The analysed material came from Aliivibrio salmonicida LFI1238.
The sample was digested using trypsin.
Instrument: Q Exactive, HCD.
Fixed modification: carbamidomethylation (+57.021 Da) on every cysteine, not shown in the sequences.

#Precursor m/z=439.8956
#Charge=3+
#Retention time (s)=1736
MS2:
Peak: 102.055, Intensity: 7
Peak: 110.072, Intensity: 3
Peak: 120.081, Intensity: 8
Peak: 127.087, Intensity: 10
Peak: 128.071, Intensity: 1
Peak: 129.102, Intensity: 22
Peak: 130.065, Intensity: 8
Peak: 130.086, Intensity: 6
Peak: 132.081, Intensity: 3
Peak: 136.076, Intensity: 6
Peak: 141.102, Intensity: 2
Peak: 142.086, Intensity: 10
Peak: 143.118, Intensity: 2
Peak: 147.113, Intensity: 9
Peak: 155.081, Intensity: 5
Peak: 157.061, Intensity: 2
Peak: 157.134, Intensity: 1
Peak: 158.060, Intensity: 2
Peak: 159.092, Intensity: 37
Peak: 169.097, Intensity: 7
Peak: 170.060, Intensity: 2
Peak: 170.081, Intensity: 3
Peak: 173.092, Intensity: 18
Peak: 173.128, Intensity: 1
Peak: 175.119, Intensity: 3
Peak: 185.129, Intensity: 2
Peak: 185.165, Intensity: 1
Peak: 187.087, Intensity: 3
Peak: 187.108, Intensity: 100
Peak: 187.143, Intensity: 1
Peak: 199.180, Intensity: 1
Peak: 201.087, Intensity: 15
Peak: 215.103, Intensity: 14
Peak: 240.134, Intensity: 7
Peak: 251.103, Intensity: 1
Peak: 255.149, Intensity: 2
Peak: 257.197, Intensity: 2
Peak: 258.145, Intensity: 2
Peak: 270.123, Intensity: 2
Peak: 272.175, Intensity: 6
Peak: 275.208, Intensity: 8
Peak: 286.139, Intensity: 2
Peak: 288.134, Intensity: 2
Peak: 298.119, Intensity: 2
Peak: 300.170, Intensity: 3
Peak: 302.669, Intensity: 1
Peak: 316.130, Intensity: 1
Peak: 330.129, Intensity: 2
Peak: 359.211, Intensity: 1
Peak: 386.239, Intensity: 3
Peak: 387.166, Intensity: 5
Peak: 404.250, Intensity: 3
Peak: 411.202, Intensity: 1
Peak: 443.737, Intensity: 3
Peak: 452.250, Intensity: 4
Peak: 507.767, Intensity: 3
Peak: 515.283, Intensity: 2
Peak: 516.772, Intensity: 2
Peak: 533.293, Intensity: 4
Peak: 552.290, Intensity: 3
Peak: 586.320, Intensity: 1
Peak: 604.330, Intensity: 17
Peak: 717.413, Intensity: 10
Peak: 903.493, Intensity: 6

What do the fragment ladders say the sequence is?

The precursor's neutral mass is 1316.665 Da, given m/z 439.8956 and charge 3+.

Starting from water plus a proton (19.018), the y series reads from the C-terminus:
y1 147.113: +128.095 = K
y2 275.208: +128.095 = K
y3 404.250: +129.042 = E
y4 533.293: +129.043 = E
y5 604.330: +71.037 = A
y6 717.413: +113.083 = L/I
y7 903.493: +186.080 = W
From the end of the y ladder to the whole peptide (MH+): 414.18 = residues not identified by this step

With a proton (1.007) as the starting point, the b ladder from the N-terminus reads:
b2 215.103: +214.096 = tentatively D + V, order unknown
b3 286.139: +71.036 = A

Joining the ladders at b 286.139 and y 903.493: 129.05 = E

The steps fix [gap 214.096]AEWLAEEKK, where a mass stands for residues that they leave open. Read L as L or I.

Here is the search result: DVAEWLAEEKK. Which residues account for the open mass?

DV weighs 214.095, for the gap of 214.096.
Whole peptide: calculated 1316.661 Da, measured 1316.665.

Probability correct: 0.99
Assigned peaks: 147.113 is y(1) | 275.208 is y(2) | 404.250 is y(3) | 533.293 is y(4) | 604.330 is y(5) | 302.669 is y(5)(2+) | 717.413 is y(6) | 359.211 is y(6)(2+) | 903.493 is y(7) | 452.250 is y(7)(2+) | 516.772 is y(8)(2+) | 552.290 is y(9)(2+) | 215.103 is b(2) | 286.139 is b(3) | 129.102 is y(1)-H2O | 130.086 is y(1)-NH3 | 257.197 is y(2)-H2O | 386.239 is y(3)-H2O | 515.283 is y(4)-H2O | 586.320 is y(5)-H2O | 443.737 is y(7)-NH3(2+) | 507.767 is y(8)-H2O(2+) | 187.108 is a(2) | 258.145 is a(3) | 157.134 is internal LA-CO | 173.092 is internal AE-CO | 185.129 is internal LA | 201.087 is internal AE | 272.175 is internal WL-CO | 288.134 is internal EW-CO | 298.119 is internal EW-H2O | 300.170 is internal WL | 316.130 is internal EW | 330.129 is internal AEE | 387.166 is internal AEW | 102.055 is E immonium | 159.092 is W immonium